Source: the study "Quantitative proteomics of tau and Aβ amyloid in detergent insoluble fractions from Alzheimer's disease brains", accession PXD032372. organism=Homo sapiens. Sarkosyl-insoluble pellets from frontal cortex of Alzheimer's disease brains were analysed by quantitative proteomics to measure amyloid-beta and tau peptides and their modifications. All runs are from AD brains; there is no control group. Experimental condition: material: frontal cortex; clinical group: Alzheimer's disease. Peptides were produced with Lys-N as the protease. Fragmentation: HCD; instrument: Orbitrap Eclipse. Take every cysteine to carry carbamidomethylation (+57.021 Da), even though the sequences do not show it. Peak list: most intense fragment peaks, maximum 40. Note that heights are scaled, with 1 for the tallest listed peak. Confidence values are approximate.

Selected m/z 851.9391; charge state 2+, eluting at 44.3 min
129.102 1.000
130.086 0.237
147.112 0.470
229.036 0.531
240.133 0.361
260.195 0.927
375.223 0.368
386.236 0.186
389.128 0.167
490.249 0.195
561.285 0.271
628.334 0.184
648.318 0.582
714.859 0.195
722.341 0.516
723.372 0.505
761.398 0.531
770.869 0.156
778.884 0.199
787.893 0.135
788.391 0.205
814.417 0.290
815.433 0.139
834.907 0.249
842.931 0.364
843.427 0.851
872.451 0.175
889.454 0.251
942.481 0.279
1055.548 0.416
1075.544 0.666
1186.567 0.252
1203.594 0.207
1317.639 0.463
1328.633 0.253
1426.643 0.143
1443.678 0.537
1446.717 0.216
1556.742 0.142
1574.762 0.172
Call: KEKNQWQLSADDLK
Conf.: confident, 99%
Alternative assignments: nothing close
Molecular formula: C74H119N21O25
Theoretical neutral mass: 1701.8686 Da
Error: -2.9 ppm
Intensity explained: 90%
Backbone bonds with an ion: 13 of 13
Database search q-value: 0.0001
Source protein: 2',3'-cyclic-nucleotide 3'-phosphodiesterase (CNP, P09543)
Location: 162-175
Measured neutral mass: 1701.864 Da
Peaks accounted for: 129.102 y1-H2O | 130.086 y1-NH3 | 147.112 y1 | 240.133 b2-H2O | 260.195 y2 | 375.223 y3 | 386.236 b3 | 389.128 internal SADD | 490.249 y4 | 561.285 y5 | 628.334 b5 | 648.318 y6 | 714.859 y12-NH3^2+ | 722.341 b12^2+ | 723.372 y12^2+ | 761.398 y7 | 778.884 b13^2+ | 787.893 y13^2+ | 788.391 y13^2+ isotope | 814.417 b6 | 842.931 p-H2O^2+ | 843.427 p-NH3^2+ | 889.454 y8 | 942.481 b7 | 1055.548 b8 | 1075.544 y9 | 1186.567 y10-NH3 | 1203.594 y10 | 1317.639 y11 | 1328.633 b11 | 1426.643 b12-NH3 | 1443.678 b12 | 1556.742 b13 | 1574.762 y13